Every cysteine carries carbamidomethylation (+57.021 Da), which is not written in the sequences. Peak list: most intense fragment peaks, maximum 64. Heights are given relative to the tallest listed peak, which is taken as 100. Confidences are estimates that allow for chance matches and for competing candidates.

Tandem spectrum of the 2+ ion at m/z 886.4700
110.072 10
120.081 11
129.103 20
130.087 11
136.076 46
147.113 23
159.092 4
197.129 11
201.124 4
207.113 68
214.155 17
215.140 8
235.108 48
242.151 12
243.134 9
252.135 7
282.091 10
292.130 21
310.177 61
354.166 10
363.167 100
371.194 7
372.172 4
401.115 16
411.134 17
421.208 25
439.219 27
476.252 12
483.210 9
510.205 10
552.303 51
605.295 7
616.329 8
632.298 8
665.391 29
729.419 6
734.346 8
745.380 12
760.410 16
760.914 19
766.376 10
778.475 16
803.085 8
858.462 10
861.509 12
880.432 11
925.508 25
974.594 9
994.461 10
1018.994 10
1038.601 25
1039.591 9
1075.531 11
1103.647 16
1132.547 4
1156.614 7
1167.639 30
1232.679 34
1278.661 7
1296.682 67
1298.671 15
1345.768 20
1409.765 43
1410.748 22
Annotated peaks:
y1 147.113
y2 310.177
y3 439.219
y4 552.303
y5 665.391
y6 778.475
y7 925.508
y8 1038.601
y9 1167.639
y10 1296.682
y11 1409.765
b2 235.108
b3 363.167
b4 476.252
b5 605.295
b6 734.346
b8 994.461
y1-H2O 129.103
y1-NH3 130.087
y3-H2O 421.208
y7-CH4SO 861.509
y8-CH4SO 974.594
y10-CH4SO 1232.679
y10-H2O 1278.661
y11-CH4SO 1345.768
y12-H2O²⁺ 760.410
a2 207.113
internal-QI-CO 214.155
internal-IE-CO 215.140
internal-QI 242.151
internal-IE 243.134
internal-YQ 292.130
internal-QIE 371.194
imm Y 136.076
y12-H2O²⁺ isotope 760.914
Likeliest peptide: AYQIEELM[+15.9949]ILLEYK
Estimated probability: 90%
Close rivals: nothing close
PTMs: oxidation on M8
Chemical formula: C82H130N16O25S
Mass error: +7.9 ppm
Matched intensity: 77%
Source protein: Ciliary neurotrophic factor (CNTF, P26441)
Species: Homo sapiens
Measured neutral mass: 1770.925 Da
Order not shown by the fragments: A1-Y2

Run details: Sample: Homo sapiens. Precursor fragmentation: HCD.